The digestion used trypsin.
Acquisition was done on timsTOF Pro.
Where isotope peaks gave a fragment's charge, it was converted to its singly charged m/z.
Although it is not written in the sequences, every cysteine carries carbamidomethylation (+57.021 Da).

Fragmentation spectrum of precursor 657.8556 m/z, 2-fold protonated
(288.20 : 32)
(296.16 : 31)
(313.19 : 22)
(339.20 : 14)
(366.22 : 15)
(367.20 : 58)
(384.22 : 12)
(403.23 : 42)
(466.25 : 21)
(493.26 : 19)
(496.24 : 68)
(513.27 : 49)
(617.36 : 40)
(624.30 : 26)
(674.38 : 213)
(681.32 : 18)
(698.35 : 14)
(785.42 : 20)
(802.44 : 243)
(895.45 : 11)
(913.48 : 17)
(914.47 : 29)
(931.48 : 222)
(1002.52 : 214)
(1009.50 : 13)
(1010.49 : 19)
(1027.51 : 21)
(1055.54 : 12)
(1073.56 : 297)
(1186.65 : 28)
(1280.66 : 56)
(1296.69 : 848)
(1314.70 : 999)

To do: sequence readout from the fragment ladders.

For precursor m/z 657.8556 and charge 2+: neutral mass 1313.697 Da.

Take water plus a proton (19.018) as the start and read the y series from the C-terminus:
y2 288.20: +269.18 = a gap that may be L/I + R (this step gives no order)
y3 403.23: +115.03 = D
y(n) 617.36: +214.13 = a gap that may be L/I + T (this step gives no order)
y(n) 674.38: +57.02 = G
y(n) 802.44: +128.06 = Q
y(n) 931.48: +129.04 = E
y(n) 1002.52: +71.04 = A
y(n) 1073.56: +71.04 = A
y(n) 1186.65: +113.09 = L/I
Gap between the last y ion and the whole peptide (MH+): 128.05 = Q

Here is the b series, read from the N-terminus and starting from a proton (1.007):
b(n) 313.19: +312.18 = possibly R + R
b(n) 384.22: +71.03 = A
b(n) 513.27: +129.05 = E
b(n) 698.35: +185.08 = a gap that may be A + N, or G + Q (this step gives no order)
b(n) 1027.51: +329.16 = an unresolved gap
From the last b ion to the whole peptide (MH+, less water): 269.18 = a gap that may be L/I + R (this step gives no order)

Combined: QLAAEQG<214.13>D<269.18>. These steps give only the mass of each gap. Any L could be I.

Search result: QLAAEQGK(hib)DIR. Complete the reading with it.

214.13: K(hib), 214.132 by calculation
269.18: IR, 269.185 by calculation
The whole peptide comes to 1313.694 Da, against 1313.697 measured.

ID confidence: highly likely
Ions assigned:
288.20	y2
296.16	b3-NH3
313.19	b3
366.22	b4-H2O
367.20	b4-NH3
384.22	b4
403.23	y3
466.25	y7^2
496.24	b5-NH3
513.27	b5
617.36	y4
624.30	b6-NH3
674.38	y5
681.32	b7-NH3
698.35	b7
785.42	y6-NH3
802.44	y6
895.45	b8-NH3
913.48	y7-H2O
931.48	y7
1002.52	y8
1009.50	b9-H2O
1010.49	b9-NH3
1027.51	b9
1055.54	y9-H2O
1073.56	y9
1186.65	y10
1314.70	p